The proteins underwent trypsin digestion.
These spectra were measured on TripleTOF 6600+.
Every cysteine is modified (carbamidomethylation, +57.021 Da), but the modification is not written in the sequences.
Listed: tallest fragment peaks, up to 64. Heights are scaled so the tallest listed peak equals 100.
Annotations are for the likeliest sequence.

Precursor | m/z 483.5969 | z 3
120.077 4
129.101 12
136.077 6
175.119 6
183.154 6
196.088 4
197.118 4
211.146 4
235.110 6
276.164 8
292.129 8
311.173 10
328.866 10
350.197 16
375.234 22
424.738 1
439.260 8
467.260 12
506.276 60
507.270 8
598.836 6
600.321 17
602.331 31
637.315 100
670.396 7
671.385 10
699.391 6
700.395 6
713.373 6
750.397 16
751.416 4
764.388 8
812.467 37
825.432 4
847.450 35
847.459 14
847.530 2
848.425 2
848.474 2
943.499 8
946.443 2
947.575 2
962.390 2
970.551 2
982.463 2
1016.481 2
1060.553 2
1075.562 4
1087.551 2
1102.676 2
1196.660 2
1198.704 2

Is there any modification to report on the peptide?
No modification to report.

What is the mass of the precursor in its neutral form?
Evaluating 3 × (m/z − 1.00728) gives 1447.769 Da.

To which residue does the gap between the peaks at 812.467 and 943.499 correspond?
A difference of 131.032 is observed; it matches methionine (M), residue mass 131.040.

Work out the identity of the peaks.
y1 at 175.119, y2 at 276.164, y3 at 375.234, y4 at 506.276, y5 at 637.315, y6 at 750.397, y7 at 847.450, y9 at 1060.553, b5 at 602.331, b6 at 699.391, b6(2+) at 350.197, b7 at 812.467, b8 at 943.499, a6 at 671.385, int PI at 211.146, int PNV at 311.173, immonium Y at 136.077

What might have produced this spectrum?
YKPNVPIMMVTR [0.99]

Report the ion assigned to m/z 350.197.
At m/z 350.197: b6(2+), corresponding to the first 6 residues (YKPNVP), charge 2+.

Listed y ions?
y1, y2, y3, y4, y5, y6, y7 and y9.